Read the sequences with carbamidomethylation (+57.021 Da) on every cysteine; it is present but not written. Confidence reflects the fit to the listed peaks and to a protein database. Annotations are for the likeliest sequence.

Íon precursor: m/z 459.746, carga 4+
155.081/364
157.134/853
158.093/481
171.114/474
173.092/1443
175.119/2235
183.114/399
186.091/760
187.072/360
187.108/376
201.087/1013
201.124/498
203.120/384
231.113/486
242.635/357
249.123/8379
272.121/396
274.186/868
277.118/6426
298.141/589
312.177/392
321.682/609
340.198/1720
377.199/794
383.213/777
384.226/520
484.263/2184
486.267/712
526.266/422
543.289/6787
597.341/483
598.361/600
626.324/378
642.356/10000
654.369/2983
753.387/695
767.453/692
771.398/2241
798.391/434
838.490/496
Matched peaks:
y1	175.119
y2	312.177
y3	383.213
y4	484.263
y4++	242.635
y5	597.341
y6	654.369
y7	767.453
y7++	384.226
y8	838.490
b2	173.092
b8	798.391
y1-NH3	158.093
b2-H2O	155.081
internal EAA	272.121
internal APE	298.141
Top candidate: TAEKAPEAAEALGLTAHR
Probability: 99%
Mods: none
Intensity explained: 24%
Backbone bonds with an ion: 10 of 17
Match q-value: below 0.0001
Source protein: Acetyl-coenzyme A carboxylase carboxyl transferase subunit alpha (accA, Q1LPF3)
Organism: Cupriavidus metallidurans

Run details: The biological material was derived from Cupriavidus metallidurans CH34. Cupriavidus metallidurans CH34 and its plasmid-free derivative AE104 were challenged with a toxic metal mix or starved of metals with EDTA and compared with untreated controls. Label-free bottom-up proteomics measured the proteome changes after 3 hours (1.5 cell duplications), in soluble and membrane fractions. Recorded for this sample: medium: Tris-buffered mineral salt medium with sodium gluconate. Digestion: trypsin. Note that the data were acquired on Orbitrap Exploris 480 with HCD fragmentation.